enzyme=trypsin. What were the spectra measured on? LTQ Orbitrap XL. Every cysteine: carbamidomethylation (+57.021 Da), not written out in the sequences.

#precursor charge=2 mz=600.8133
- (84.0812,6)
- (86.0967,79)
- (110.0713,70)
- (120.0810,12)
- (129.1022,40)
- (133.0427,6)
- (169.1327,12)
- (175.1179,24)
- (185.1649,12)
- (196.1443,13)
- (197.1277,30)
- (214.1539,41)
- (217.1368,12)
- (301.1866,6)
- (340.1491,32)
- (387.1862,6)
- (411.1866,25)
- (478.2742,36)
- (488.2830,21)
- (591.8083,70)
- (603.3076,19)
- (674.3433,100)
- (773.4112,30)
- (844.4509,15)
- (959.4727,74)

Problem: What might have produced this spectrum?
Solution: QLDAVADLAER
Chance of being right: 0.99

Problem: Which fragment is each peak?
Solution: 86.0967 imm. L/I | 175.1179 y1 | 214.1539 a2 | 340.1491 b3-NH3 | 411.1866 b4-NH3 | 488.2830 y4 | 591.8083 precursor-H2O++ | 603.3076 y5 | 674.3433 y6 | 773.4112 y7 | 844.4509 y8 | 959.4727 y9

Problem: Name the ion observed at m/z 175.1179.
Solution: Assignment for m/z 175.1179: y1, i.e. the last residue (R), charge 1+.

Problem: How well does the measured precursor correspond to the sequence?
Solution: The error is -2.1 ppm relative to the theoretical m/z of 600.8146.